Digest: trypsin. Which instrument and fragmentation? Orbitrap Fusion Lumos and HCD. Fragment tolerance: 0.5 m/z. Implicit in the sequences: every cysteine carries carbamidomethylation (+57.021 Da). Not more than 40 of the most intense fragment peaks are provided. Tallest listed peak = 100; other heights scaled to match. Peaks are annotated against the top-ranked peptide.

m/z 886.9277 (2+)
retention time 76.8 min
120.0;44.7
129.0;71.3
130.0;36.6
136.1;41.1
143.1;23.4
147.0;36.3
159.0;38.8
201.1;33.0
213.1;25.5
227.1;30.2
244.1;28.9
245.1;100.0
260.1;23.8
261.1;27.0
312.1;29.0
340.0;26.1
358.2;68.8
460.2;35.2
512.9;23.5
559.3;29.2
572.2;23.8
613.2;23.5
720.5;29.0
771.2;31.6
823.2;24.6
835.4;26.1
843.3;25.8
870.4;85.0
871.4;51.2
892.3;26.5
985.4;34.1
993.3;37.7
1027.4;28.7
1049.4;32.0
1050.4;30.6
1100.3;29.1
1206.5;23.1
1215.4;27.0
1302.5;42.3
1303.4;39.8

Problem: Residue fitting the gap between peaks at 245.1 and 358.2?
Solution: The gap amounts to 113.1; the matching residue is leucine or isoleucine (L/I) at residue mass 113.1.

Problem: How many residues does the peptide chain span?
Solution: Number of residues: 16.

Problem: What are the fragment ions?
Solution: {"y1": 147.0, "y2": 260.1, "y4": 460.2, "y5": 559.3, "y8": 870.4, "y9": 985.4, "y10": 1100.3, "y11": 1215.4, "y12": 1302.5, "b2": 245.1, "b3": 358.2, "y1-H2O": 129.0, "b2-H2O": 227.1, "b3-H2O": 340.0, "y8 iso1": 871.4, "y12 iso1": 1303.4}

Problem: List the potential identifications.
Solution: EDLLSDDDPDVVEALK (confidence 0.99)

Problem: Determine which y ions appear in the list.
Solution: y1, y2, y4, y5, y8, y9, y10, y11 and y12.

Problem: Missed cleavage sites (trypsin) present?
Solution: No, none.